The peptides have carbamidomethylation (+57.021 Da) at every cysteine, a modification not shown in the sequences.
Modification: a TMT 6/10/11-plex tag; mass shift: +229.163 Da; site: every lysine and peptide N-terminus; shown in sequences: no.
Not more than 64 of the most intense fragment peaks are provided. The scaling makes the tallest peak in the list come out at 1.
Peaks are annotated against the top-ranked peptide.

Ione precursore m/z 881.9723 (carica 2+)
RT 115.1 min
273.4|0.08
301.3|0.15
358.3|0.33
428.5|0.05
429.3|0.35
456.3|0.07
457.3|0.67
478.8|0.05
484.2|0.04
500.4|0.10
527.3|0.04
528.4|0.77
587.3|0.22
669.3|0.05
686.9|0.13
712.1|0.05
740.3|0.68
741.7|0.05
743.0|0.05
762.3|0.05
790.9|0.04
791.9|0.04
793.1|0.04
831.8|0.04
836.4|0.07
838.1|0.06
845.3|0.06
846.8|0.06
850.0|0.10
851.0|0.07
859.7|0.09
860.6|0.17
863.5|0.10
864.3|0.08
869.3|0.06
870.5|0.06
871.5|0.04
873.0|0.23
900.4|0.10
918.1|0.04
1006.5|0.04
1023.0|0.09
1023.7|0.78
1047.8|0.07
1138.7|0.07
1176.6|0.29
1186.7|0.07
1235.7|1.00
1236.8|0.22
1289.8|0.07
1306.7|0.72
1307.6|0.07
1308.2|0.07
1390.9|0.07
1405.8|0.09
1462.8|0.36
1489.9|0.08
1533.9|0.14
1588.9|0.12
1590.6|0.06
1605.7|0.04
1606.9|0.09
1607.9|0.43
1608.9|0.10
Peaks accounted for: y10+ 1235.7, y8+ 1023.7, b4+ 528.4, y11+ 1306.7, b6+ 740.3, b3+ 457.3, y13+ 1462.8, a3+ 429.3, b2+ 358.3, b9+ 1176.6, parent-H2O++ 873.0, y10+ isotope 1236.8, y5+ 587.3, b1+ 301.3, b13+ 1588.9, a4+ 500.4, y7+ 863.5, b7+ 900.4, y12+ 1405.8, b12+ 1489.9, a1+ 273.4, y4-H2O+ 456.3, b11+ 1390.9, y9+ 1138.7, y11+ isotope 1307.6, y8-NH3+ 1006.5
Rank 1: AGVAPDCFELTVVR
Assignment confidence: high, 99%
Close rivals: none close
Mass error: +0.8 ppm | Matched intensity: 73% | Backbone bonds with an ion: 11 of 13 | Organism: Paratrimastix pyriformis | Measured neutral mass: 1761.930 Da | Order not shown by the fragments: F8-E9, L10-T11

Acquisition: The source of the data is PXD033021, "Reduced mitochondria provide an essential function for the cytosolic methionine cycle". The sample under study is from Paratrimastix pyriformis. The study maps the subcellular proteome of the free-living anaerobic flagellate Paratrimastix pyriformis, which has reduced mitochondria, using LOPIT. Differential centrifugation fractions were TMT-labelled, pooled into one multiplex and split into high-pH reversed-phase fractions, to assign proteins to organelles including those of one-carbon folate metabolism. Conditions of this sample: material: cells; tmt channels: differential centrifugation subcellular fractions (LOPIT). Protein cleavage by trypsin. Measured on Orbitrap Fusion (CID). Low-resolution MS/MS; allow 0.5 m/z on fragment masses.